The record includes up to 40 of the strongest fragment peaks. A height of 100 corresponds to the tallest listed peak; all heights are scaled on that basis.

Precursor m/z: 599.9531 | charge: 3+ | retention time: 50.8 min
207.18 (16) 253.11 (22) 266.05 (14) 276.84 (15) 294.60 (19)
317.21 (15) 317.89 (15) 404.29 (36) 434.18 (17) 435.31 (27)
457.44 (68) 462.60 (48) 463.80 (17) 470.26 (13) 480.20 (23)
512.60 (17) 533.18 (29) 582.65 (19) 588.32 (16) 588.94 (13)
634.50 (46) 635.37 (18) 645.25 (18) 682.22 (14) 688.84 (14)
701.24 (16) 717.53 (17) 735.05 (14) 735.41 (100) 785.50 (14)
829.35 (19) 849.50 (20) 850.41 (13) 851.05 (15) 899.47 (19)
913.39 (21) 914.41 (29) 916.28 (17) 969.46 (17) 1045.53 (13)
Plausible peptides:
* MLHDFGQSFTTESGIK 0.99
PTMs: none | Explained intensity: 39% | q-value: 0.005
Fragment assignments:
- 317.21: y3
- 317.89: y6(2+)
- 404.29: y4
- 533.18: y5
- 582.65: b10(2+)
- 634.50: y6
- 635.37: y6+i
- 688.84: b12-H2O(2+)
- 701.24: b6
- 735.41: y7
- 829.35: b7
- 916.28: b8
- 969.46: y9

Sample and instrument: Organism(s): Arabidopsis thaliana. Sample conditions: genotype: DCS5 overexpression (YFP tag); treatment: immunoprecipitation bait DCS5 (YFP tag). Proteins were cut into peptides with trypsin. Acquisition: HCD on Orbitrap Fusion. MS2 resolution: low (0.5 m/z tolerance).